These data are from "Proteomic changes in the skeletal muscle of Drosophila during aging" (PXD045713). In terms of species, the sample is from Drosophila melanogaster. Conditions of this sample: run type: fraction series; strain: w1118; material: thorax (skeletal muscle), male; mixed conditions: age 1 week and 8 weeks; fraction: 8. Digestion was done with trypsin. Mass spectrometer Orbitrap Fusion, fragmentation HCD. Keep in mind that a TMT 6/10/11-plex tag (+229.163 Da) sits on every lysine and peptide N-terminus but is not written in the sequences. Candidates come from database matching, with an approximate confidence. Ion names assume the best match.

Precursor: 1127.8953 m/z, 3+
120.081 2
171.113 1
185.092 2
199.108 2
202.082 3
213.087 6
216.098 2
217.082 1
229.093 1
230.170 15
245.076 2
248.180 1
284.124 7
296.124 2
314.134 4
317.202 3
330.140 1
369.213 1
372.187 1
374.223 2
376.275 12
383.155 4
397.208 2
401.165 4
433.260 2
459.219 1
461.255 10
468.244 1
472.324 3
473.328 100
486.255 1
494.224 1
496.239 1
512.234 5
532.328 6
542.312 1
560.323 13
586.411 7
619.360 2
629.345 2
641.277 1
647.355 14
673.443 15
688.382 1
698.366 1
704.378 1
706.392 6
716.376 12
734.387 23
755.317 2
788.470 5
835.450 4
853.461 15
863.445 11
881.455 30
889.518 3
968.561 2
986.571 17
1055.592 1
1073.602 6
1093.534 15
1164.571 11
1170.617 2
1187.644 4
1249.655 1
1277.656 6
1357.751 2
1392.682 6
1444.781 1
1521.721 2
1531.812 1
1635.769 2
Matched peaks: y2 = 473.328, b7 = 881.455, b6 = 734.387, y7 = 986.571, b9 = 1093.534, y4 = 673.443, whole tag = 230.170, a7 = 853.461, b5 = 647.355, b4 = 560.323, b6-H2O = 716.376, y1 = 376.275, b7-H2O = 863.445, b10 = 1164.571, b3 = 461.255, internal PDA = 284.124, y3 = 586.411, y8 = 1073.602, b11 = 1277.656, internal PD = 213.087, b12 = 1392.682, a6 = 706.392, a4 = 532.328, internal PDALD = 512.234, y5 = 788.470, y9 = 1187.644, internal SPTD = 401.165, internal PTD = 314.134, y6 = 889.518, internal NS = 202.082, b1 = 317.202, b5-H2O = 629.345, a3 = 433.260, immonium F = 120.081, internal NT = 216.098, y11 = 1357.751, a5 = 619.360, internal DE = 245.076, internal SP = 185.092, b13 = 1521.721, internal PDAL = 397.208, y9-NH3 = 1170.617, b14 = 1635.769, internal PTD-H2O = 296.124, internal PT = 199.108, b2 = 374.223, y7-H2O = 968.561, b4-H2O = 542.312, internal GL = 171.113, internal TD = 217.082, a11 = 1249.655, internal SGLN = 372.187, internal NN = 229.093, y12 = 1444.781, internal NNT = 330.140, internal PDALDE = 641.277, y13 = 1531.812, y8-H2O = 1055.592
Sequence: SGSVSSFPDALDENNTSSGLNSPTDSLPK, probability 99%
Mods: only the fixed ones
Molecular formula: C137[13C]8H231N35[15N]2O55
Calculated mass: 3380.6625 Da
Share of listed intensity explained: 95%